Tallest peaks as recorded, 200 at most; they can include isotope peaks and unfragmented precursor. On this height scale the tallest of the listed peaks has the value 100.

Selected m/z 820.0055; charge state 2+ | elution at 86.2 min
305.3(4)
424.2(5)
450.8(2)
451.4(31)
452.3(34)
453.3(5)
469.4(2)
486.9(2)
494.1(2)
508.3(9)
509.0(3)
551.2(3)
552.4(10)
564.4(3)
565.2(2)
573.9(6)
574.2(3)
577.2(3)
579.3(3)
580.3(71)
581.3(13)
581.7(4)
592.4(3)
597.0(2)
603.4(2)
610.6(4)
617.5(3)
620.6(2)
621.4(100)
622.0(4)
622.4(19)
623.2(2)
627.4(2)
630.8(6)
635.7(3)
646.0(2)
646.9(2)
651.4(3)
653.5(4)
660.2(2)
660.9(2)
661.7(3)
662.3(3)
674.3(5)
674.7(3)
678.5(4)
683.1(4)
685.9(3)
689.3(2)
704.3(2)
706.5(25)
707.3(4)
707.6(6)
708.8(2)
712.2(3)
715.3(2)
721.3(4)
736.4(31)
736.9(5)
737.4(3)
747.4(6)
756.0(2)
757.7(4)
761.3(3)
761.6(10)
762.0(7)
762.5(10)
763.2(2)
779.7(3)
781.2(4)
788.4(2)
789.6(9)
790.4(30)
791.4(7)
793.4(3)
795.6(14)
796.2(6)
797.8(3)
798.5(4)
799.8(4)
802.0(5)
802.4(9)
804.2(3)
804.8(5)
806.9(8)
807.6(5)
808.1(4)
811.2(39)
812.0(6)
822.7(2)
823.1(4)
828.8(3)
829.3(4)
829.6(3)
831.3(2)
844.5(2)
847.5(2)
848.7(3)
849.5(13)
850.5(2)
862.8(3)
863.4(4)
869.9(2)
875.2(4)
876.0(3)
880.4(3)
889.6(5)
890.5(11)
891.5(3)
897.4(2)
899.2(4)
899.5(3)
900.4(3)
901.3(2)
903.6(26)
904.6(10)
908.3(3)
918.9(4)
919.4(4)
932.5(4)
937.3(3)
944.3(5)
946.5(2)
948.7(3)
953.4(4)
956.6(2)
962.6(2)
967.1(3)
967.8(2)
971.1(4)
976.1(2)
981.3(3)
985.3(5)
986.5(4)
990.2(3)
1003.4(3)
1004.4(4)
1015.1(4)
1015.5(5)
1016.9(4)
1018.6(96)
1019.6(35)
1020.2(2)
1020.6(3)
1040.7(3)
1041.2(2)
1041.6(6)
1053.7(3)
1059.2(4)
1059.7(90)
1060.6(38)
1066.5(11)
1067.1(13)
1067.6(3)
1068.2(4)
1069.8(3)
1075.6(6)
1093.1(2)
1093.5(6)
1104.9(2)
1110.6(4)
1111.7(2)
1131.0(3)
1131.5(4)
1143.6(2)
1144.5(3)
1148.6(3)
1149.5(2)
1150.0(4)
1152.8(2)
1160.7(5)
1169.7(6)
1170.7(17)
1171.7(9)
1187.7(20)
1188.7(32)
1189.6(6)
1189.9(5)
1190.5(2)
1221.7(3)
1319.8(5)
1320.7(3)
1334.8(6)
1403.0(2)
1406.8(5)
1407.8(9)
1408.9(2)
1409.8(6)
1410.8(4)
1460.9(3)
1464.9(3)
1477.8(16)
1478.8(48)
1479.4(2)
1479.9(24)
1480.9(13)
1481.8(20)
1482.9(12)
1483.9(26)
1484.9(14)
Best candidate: [+304.2071]-FQPLLDGLK[+304.2071]
Certainty: confident, 99%
Other contenders: none
Molecular formula: C65[13C]14H129N13[15N]4O19; Bonds covered: 8 of 8; Neutral mass: 1637.996 Da; Order not shown by the fragments: none
Marked peaks: 451.4 -> y1+, 452.3 -> b1+, 453.3 -> b1+ 13C, 552.4 -> a2+, 564.4 -> y2+, 580.3 -> b2+, 581.3 -> b2+ 13C, 621.4 -> y3+, 736.4 -> y4+, 762.5 -> a4+, 790.4 -> b4+, 791.4 -> b4+ 13C, 811.2 -> p-H2O++, 849.5 -> y5+, 850.5 -> y5+ 13C, 903.6 -> b5+, 904.6 -> b5+ 13C, 962.6 -> y6+, 1018.6 -> b6+, 1019.6 -> b6+ 13C, 1059.7 -> y7+, 1060.6 -> y7+ 13C, 1075.6 -> b7+, 1169.7 -> y8-H2O+, 1170.7 -> b8-H2O+, 1187.7 -> y8+, 1188.7 -> b8+, 1189.6 -> b8+ 13C

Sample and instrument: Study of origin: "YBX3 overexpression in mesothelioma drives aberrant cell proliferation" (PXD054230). Species of origin: Homo sapiens. Sample conditions: material: cultured cells; mixed conditions: mesothelioma patient-derived cell lines 7T, 8T, 13T and healthy primary control cells. Protein cleavage by trypsin. The measurements used Orbitrap Fusion Lumos as the mass spectrometer and CID for fragmentation. Expect fragment mass errors of up to 0.5 m/z.